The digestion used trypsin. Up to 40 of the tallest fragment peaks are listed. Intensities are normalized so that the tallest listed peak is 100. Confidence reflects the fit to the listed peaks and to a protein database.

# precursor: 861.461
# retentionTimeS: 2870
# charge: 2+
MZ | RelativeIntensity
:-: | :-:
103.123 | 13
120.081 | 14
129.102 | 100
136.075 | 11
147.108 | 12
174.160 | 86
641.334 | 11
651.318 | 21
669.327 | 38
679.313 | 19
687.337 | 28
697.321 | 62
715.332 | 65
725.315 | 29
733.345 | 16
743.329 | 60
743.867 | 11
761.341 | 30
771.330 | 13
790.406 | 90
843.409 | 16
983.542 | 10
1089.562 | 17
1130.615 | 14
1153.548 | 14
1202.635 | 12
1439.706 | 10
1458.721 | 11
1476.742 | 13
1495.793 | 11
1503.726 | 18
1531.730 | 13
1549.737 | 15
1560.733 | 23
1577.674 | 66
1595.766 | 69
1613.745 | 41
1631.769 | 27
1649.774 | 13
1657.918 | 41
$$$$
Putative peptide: KLDVLGDEIFINAM(+15.99)K
Est. probability: 60%
Assigned peaks: 1153.548 = y10; 983.542 = b9; 1130.615 = b10; 129.102 = y1-18; 1089.562 = y10-64; 1202.635 = y11-64; 120.081 = Imm-F